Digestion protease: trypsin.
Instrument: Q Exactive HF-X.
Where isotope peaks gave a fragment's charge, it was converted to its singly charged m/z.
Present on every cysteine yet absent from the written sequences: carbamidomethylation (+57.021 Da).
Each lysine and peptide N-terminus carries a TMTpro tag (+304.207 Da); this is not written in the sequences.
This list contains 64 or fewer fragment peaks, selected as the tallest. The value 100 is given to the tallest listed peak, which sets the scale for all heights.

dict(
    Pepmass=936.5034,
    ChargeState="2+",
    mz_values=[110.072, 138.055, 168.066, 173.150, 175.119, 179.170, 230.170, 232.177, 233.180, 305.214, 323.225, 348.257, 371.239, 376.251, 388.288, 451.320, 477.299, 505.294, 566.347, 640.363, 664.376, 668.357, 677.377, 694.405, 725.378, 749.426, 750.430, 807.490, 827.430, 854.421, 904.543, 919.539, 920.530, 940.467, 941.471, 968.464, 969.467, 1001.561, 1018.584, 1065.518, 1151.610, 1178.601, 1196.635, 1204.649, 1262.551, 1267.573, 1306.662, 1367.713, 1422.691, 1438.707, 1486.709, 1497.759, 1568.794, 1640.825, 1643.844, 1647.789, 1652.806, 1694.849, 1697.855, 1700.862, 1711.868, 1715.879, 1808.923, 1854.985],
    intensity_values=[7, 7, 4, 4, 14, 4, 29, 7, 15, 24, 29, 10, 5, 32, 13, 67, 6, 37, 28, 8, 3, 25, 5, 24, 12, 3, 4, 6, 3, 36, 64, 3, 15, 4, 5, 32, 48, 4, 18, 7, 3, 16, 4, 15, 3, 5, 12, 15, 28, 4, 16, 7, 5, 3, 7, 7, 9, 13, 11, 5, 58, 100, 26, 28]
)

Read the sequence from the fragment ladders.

Precursor m/z 936.5034, charge 2+, neutral mass 1870.992 Da.

y ladder, starting at 19.018 for water plus a proton, read from the C-terminus:
y1 451.320: +432.302 = K(+304.21)
y2 566.347: +115.027 = D
y3 694.405: +128.058 = Q
y4 807.490: +113.085 = L/I
y5 904.543: +97.053 = P
y6 1018.584: +114.041 = N
y? 1204.649: +186.065 = possibly W, or A + D, or E + G (order not shown)
y? 1367.713: +163.064 = Y
MH+ minus the last y ion: 504.29 = possibly A + E, after taking off the terminal +304.21 (order not shown)

For the b series, read from the N-terminus and start from a proton (1.007):
b1 376.251: +375.244 = A with the terminal +304.21
b2 505.294: +129.043 = E
b3 668.357: +163.063 = Y
b4 725.378: +57.021 = G
b5 854.421: +129.043 = E
b6 968.464: +114.043 = N
b7 1065.518: +97.054 = P
b8 1178.601: +113.083 = L/I
b9 1306.662: +128.061 = Q
Step from the final b ion to the whole peptide (MH+ - H2O): 547.33 = possibly D + K(+304.21) (order not shown)

The peptide comes out as AEYGENPLQDK, calculated mass 1870.992 Da. The ladders do not distinguish L from I.

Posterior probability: 99%
Annotation: 451.320 -> y1 | 904.543 -> y5 | 505.294 -> b2 | 854.421 -> b5 | 376.251 -> b1 | 968.464 -> b6 | 566.347 -> y2 | 668.357 -> b3 | 694.405 -> y3 | 305.214 -> whole tag | 1018.584 -> y6 | 1178.601 -> b8 | 1204.649 -> y8 | 1367.713 -> y9 | 1306.662 -> b9 | 725.378 -> b4 | 348.257 -> a1 | 640.363 -> a3 | 1065.518 -> b7 | 807.490 -> y4 | 477.299 -> a2 | 677.377 -> y3-NH3 | 940.467 -> a6 | 1001.561 -> y6-NH3